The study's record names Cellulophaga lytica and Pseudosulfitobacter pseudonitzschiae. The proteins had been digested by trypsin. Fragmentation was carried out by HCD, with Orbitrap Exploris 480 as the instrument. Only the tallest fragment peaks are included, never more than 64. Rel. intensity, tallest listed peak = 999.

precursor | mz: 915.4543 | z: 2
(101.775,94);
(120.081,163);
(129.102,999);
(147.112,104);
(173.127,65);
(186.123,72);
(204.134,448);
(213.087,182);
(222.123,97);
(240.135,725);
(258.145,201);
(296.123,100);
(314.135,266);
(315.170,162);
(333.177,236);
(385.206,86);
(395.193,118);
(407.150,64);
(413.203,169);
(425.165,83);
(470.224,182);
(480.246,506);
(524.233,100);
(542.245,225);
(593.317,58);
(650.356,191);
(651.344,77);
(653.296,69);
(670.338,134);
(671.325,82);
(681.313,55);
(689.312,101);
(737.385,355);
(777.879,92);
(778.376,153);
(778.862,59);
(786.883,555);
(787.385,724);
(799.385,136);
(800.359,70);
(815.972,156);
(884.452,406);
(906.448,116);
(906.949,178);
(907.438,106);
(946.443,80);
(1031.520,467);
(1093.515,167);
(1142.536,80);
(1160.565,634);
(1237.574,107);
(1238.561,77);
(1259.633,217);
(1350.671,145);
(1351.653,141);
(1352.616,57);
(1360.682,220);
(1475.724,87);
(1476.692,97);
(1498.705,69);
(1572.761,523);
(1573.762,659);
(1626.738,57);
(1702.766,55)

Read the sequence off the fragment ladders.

The uncharged mass of the precursor at m/z 915.4543 (2+) is 1828.894 Da.

Reading the y ions from the C-terminus, with water plus a proton (19.018) as the start:
y1 147.112: +128.094 = K
y2 204.134: +57.022 = G
y3 333.177: +129.043 = E
y4 480.246: +147.069 = F
y6 650.356: +170.110 = a gap that fits A + V, or G + L/I (order open)
y7 737.385: +87.029 = S
y8 884.452: +147.067 = F
y9 1031.520: +147.068 = F
y10 1160.565: +129.045 = E
y11 1259.633: +99.068 = V
y12 1360.682: +101.049 = T
y14 1572.761: +212.079 = a gap that fits D + P (order open)
End of the y ladder to MH+: 257.14 = a gap that fits E + K, or R + T (order open)

b series, N-terminal residue first, counted from a proton (1.007):
b2 258.145: +257.138 = a gap that fits E + K, or R + T (order open)
b4 470.224: +212.079 = a gap that fits D + P (order open)
b6 670.338: +200.114 = a gap that fits L/I + S, or T + V (order open)
b7 799.385: +129.047 = E
b9 1093.515: +294.130 = tentatively F + F
b11 1237.574: +144.059 = a gap that fits G + S (order open)

Joining the ladders at b 1237.574 and y 650.356: 57.02 = G
Joining the ladders at b 1237.574 and y 480.246: 113.09 = L/I

What the steps support is <257.138><212.079>TVEFFSGLFEGK; they leave the rest open. L is written for L/I.

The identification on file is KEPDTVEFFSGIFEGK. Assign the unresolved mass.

The gap of 257.138 is KE, calculated 257.138.
The gap of 212.079 is PD, calculated 212.080.
Its calculated mass is 1828.888 Da, and the precursor gives 1828.894.

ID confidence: 0.99
Identified fragments: y1 = 147.112; y2 = 204.134; y3 = 333.177; y4 = 480.246; y6 = 650.356; y7 = 737.385; y8 = 884.452; y9 = 1031.520; y10 = 1160.565; y11 = 1259.633; y12 = 1360.682; y14 = 1572.761; y14++ = 786.883; b2 = 258.145; b4 = 470.224; b6 = 670.338; b7 = 799.385; b9 = 1093.515; b11 = 1237.574; y1-H2O = 129.102; y2-H2O = 186.123; y3-H2O = 315.170; y14-H2O++ = 777.879; y14-NH3++ = 778.376; b2-H2O = 240.135; precursor-H2O++ = 906.448; internal PD = 213.087; internal PDT-H2O = 296.123; internal PDT = 314.135; internal PDTV = 413.203; internal PDTVE = 542.245; internal PDTVEF = 689.312; F immonium = 120.081; y14++ isotope = 787.385; precursor-H2O++ isotope = 906.949; y14 isotope = 1573.762